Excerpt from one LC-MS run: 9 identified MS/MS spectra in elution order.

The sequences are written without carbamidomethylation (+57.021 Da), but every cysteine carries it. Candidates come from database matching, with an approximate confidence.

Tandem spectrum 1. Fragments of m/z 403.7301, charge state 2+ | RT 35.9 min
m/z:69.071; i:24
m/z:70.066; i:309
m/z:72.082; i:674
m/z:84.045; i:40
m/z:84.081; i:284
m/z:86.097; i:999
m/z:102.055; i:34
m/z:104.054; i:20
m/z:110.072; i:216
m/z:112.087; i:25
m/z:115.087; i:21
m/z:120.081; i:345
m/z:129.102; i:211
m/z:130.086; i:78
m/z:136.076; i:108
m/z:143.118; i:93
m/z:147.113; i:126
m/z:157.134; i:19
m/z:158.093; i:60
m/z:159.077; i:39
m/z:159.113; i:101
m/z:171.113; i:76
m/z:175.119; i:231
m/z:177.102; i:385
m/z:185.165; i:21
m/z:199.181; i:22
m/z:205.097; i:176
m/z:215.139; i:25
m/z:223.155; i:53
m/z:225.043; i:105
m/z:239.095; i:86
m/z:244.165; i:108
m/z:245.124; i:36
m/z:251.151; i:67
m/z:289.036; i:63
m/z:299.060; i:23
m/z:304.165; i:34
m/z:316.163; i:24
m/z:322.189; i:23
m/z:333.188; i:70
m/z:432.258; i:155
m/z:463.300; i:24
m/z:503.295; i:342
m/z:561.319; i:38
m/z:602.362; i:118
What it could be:
#1 GFVAVASR	very high
Matched peaks: 72.082 [imm V] | 112.087 [imm R-17] | 120.081 [imm F] | 143.118 [int. VA-28] | 158.093 [y1-17] | 159.077 [int. AS] | 171.113 [int. VA] | 175.119 [y1] | 177.102 [a2] | 205.097 [b2] | 245.124 [y2-17] | 304.165 [b3] | 316.163 [y3-17] | 333.188 [y3] | 432.258 [y4] | 503.295 [y5] | 602.362 [y6]

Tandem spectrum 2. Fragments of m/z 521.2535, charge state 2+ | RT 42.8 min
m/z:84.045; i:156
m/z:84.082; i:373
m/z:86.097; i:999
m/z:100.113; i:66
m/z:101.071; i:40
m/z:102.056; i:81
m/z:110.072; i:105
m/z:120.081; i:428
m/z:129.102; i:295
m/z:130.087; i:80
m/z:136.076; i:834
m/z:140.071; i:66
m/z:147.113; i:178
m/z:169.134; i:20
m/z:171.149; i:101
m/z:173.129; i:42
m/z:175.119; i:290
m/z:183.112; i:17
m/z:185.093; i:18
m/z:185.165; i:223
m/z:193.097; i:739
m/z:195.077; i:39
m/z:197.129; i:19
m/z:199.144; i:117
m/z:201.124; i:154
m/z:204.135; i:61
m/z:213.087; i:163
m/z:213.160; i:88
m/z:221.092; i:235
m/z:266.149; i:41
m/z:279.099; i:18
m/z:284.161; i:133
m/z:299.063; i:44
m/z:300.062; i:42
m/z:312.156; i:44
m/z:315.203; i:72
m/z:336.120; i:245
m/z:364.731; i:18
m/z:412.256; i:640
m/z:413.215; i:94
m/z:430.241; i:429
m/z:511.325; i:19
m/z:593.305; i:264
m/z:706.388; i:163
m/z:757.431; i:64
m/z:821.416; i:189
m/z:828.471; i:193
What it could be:
#1 GYDIYPGTR	very high
Matched peaks: 86.097 [imm L/I] | 136.076 [imm Y] | 175.119 [y1] | 193.097 [a2] | 221.092 [b2] | 279.099 [int. YD] | 336.120 [b3] | 413.215 [y4-17] | 430.241 [y4] | 593.305 [y5] | 706.388 [y6] | 821.416 [y7]

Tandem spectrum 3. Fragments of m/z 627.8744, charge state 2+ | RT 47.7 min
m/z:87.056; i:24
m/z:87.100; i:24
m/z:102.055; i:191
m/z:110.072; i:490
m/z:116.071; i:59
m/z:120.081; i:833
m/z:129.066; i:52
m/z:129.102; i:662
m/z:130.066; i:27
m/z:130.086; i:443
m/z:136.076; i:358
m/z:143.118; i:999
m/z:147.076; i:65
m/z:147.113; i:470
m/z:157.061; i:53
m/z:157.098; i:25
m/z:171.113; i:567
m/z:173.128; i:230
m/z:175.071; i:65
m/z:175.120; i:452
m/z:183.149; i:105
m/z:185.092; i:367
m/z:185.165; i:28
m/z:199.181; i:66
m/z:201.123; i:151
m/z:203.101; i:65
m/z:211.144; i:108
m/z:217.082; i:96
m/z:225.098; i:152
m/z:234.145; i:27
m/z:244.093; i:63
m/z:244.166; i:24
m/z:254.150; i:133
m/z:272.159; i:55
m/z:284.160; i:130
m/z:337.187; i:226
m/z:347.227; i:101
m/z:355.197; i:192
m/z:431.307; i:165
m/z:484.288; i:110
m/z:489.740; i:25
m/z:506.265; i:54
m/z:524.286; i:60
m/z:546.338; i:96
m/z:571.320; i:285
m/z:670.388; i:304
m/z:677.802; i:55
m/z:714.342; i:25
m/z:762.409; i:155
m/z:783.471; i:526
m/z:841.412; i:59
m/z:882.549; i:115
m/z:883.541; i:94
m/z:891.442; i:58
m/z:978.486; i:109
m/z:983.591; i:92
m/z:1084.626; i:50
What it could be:
#1 GITTVIVSHSIK	very high
Matched peaks: 110.072 [imm H] | 129.102 [y1-18] | 130.086 [y1-17] | 143.118 [a2] | 147.113 [y1] | 171.113 [b2] | 173.128 [int. TV-28] | 185.092 [int. TT-18] | 201.123 [int. TV] | 203.101 [int. TT] | 225.098 [int. SH] | 244.166 [a3] | 254.150 [b3-18] | 272.159 [b3] | 347.227 [y3] | 355.197 [b4-18] | 484.288 [y4] | 571.320 [y5] | 670.388 [y6] | 783.471 [y7] | 983.591 [y9] | 1084.626 [y10]
Further peaks fit a co-eluting peptide: IGNSVNEPLLLSSSDSETDDKKR (4+), giving 175.120 [y1] | 431.307 [y3] | 546.338 [y4] | 714.342 [b7] | 762.409 [y6] | 978.486 [y8]

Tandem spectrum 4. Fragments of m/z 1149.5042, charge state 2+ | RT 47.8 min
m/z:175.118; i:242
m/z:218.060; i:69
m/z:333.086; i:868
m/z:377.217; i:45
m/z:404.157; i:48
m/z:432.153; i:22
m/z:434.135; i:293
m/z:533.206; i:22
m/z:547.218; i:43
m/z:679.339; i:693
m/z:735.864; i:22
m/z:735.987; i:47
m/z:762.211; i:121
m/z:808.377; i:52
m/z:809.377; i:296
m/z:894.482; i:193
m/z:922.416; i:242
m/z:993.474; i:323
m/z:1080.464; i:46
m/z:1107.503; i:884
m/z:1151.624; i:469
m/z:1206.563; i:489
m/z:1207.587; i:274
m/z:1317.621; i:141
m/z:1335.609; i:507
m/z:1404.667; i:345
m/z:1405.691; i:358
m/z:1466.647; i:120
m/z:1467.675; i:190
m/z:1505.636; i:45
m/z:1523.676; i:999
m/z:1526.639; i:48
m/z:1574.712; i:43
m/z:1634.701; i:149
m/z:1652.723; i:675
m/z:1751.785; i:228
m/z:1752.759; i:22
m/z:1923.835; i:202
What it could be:
#1 LTCGDVEGMEVNANEGGSTTTR	very high
Matched peaks: 175.118 [y1] | 218.060 [int. CG] | 333.086 [int. CGD] | 377.217 [y3] | 432.153 [int. CGDV] | 434.135 [int. TCGD] | 547.218 [b5] | 679.339 [y7] | 808.377 [y8] | 922.416 [y9] | 993.474 [y10] | 1107.503 [y11] | 1206.563 [y12] | 1317.621 [y13-18] | 1335.609 [y13] | 1466.647 [y14] | 1523.676 [y15] | 1634.701 [y16-18] | 1652.723 [y16] | 1751.785 [y17] | 1923.835 [y19]

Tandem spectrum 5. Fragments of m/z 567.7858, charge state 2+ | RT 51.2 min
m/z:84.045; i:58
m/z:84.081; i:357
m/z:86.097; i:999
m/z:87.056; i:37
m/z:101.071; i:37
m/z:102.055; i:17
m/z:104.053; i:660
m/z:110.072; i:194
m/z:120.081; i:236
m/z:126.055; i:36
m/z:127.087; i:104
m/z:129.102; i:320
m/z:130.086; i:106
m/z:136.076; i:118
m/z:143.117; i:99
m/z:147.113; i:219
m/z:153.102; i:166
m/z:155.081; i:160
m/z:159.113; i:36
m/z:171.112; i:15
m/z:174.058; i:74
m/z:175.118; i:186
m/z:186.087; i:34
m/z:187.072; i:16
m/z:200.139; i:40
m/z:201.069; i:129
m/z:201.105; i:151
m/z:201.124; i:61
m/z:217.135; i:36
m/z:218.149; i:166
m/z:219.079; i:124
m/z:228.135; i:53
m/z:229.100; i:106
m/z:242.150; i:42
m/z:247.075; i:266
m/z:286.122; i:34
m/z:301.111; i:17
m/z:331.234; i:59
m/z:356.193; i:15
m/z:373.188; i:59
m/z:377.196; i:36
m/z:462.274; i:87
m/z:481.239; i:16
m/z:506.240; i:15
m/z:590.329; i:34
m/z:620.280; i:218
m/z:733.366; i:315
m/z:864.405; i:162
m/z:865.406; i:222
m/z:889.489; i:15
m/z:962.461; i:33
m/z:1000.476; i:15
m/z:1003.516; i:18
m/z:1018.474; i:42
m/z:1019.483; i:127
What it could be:
#1 MDANLQMIAK	very high
Matched peaks: 84.045 [imm Q-17] | 84.081 [imm K-17] | 86.097 [imm L/I] | 87.056 [imm N] | 101.071 [imm Q] | 104.053 [imm M] | 129.102 [y1-18] | 130.086 [y1-17] | 147.113 [y1] | 186.087 [int. AN] | 187.072 [int. DA] | 200.139 [y2-18] | 201.124 [y2-17] | 218.149 [y2] | 219.079 [a2] | 228.135 [int. NL] | 242.150 [int. LQ] | 247.075 [b2] | 331.234 [y3] | 356.193 [int. NLQ] | 373.188 [int. LQM] | 462.274 [y4] | 590.329 [y5] | 1003.516 [y9]
Further peaks fit a co-eluting peptide: IGPMLNEMAR (2+), giving 171.112 [b2] | 175.118 [y1] | 377.196 [y3] | 506.240 [y4] | 620.280 [y5] | 733.366 [y6] | 864.405 [y7] | 1018.474 [y9]

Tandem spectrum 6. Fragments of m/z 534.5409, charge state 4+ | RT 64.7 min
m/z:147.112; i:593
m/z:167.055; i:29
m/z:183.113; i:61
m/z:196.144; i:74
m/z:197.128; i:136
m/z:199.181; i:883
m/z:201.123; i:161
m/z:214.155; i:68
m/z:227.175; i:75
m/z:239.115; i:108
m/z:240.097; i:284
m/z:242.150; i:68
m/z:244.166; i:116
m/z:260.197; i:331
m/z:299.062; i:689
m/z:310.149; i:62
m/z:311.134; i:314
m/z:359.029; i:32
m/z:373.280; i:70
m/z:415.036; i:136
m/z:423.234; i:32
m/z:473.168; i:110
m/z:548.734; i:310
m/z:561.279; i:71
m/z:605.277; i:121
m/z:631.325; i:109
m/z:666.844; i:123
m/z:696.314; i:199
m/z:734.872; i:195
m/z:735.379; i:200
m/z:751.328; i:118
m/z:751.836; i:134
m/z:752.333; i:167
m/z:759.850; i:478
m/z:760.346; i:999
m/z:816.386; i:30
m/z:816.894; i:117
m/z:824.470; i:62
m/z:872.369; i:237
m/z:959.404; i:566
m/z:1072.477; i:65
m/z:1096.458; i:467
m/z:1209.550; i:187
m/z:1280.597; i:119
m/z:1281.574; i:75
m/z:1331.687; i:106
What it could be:
#1 LIQQAIHSGWRPMEDILK	high
Matched peaks: 147.112 [y1] | 199.181 [a2] | 227.175 [b2] | 260.197 [y2] | 373.280 [y3] | 473.168 [int. PMED] | 734.872 [y12^2] | 735.379 [y12^2 13C] | 1331.687 [y11]

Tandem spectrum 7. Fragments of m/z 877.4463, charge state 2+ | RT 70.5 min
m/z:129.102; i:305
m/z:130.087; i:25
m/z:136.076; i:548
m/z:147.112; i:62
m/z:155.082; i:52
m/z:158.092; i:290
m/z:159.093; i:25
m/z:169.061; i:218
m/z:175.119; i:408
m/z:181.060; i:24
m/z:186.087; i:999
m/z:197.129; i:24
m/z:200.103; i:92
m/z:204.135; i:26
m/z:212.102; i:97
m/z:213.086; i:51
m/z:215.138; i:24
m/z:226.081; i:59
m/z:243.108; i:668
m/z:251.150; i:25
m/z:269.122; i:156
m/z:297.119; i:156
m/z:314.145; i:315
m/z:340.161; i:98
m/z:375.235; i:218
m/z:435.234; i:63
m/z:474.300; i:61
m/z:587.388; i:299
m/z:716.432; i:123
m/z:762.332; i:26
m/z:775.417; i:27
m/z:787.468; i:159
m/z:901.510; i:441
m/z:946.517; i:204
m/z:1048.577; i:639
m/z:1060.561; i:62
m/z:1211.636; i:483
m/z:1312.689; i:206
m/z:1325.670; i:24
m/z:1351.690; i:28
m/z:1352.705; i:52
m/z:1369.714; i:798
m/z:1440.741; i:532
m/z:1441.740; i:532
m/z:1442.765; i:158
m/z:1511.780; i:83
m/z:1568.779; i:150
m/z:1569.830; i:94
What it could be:
#1 NAGAAGTYFNAELVSLR	very high
Matched peaks: 136.076 [imm Y] | 158.092 [a2] | 169.061 [b2-17] | 175.119 [y1] | 186.087 [b2] | 200.103 [int. AGA] | 226.081 [b3-17] | 243.108 [b3] | 297.119 [b4-17] | 314.145 [b4] | 375.235 [y3] | 474.300 [y4] | 587.388 [y5] | 716.432 [y6] | 787.468 [y7] | 901.510 [y8] | 1048.577 [y9] | 1211.636 [y10] | 1312.689 [y11] | 1351.690 [y12-18] | 1352.705 [y12-17] | 1369.714 [y12] | 1440.741 [y13] | 1441.740 [y13 13C] | 1511.780 [y14]

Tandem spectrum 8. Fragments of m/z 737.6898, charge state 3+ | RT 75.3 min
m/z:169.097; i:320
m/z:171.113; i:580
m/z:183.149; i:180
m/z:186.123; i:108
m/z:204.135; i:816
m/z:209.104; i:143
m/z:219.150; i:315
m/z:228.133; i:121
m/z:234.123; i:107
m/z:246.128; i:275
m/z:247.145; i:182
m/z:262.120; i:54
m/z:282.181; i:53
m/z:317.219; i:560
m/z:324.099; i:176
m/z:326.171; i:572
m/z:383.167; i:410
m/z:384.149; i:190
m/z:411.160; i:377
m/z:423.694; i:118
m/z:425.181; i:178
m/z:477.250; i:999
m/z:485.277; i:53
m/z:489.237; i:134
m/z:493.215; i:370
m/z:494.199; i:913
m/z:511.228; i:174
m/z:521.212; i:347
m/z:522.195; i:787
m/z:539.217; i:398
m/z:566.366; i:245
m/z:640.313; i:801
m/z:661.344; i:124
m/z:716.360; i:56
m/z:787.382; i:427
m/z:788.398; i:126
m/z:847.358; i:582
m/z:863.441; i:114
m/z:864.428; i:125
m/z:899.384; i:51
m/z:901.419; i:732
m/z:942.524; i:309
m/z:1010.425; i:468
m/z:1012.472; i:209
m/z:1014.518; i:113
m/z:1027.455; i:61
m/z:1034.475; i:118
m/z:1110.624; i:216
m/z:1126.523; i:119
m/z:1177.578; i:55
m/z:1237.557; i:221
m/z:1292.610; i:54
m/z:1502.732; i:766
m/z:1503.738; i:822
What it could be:
#1 AVQSDAHPLDYLNFYCLGK	very high
Matched peaks: 171.113 [b2] | 186.123 [y2-18] | 204.135 [y2] | 317.219 [y3] | 326.171 [int. PLD] | 411.160 [int. SDAH] | 425.181 [int. NFY] | 477.250 [y4] | 489.237 [int. PLDY] | 640.313 [y5] | 716.360 [int. PLDYLN] | 787.382 [y6] | 901.419 [y7] | 1012.472 [y17-17^2] | 1014.518 [y8] | 1034.475 [b10] | 1177.578 [y9] | 1292.610 [y10] | 1502.732 [y12] | 1503.738 [y12 13C]

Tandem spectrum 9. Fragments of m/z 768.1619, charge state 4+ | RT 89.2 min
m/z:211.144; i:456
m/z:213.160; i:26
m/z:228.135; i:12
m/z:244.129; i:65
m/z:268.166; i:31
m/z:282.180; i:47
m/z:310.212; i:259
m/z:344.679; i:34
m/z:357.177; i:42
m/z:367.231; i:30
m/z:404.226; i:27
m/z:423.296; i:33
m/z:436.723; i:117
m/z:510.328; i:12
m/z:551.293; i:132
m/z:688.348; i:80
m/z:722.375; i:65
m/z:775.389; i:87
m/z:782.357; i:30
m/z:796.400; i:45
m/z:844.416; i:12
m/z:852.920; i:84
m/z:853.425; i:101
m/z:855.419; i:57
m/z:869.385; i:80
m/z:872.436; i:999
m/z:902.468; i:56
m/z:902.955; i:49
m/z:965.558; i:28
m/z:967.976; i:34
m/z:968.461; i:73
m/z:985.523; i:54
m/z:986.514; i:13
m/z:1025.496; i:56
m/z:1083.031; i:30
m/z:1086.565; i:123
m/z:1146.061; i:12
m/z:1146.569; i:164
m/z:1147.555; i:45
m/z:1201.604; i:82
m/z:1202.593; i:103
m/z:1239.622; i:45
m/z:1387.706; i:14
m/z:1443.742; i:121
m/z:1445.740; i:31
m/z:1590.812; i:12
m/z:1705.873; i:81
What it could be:
#1 GIPLVLSVGALDMVNFGGKDTIPSHFQTR	very high
Matched peaks: 211.144 [int. IP] | 213.160 [int. LV] | 228.135 [int. VGA] | 244.129 [int. KD] | 268.166 [b3] | 310.212 [int. PLV] | 344.679 [y5^2] | 357.177 [int. GALD] | 404.226 [y3] | 423.296 [int. IPLV] | 436.723 [y7^2] | 510.328 [int. PLVLS] | 551.293 [y4] | 688.348 [y5] | 722.375 [y13^2] | 775.389 [y6] | 844.416 [y15-17^2] | 852.920 [y15^2] | 853.425 [y15^2 13C] | 855.419 [y7-17] | 872.436 [y7] | 902.468 [y16^2] | 967.976 [y17^2] | 985.523 [y8] | 1025.496 [y18^2] | 1086.565 [y9] | 1146.061 [y21^2] | 1201.604 [y10] | 1443.742 [y13] | 1590.812 [y14]

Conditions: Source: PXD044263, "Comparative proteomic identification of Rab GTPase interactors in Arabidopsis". The material is from Arabidopsis thaliana. Proteins were subjected to digestion with trypsin. Instrument of acquisition: Q Exactive.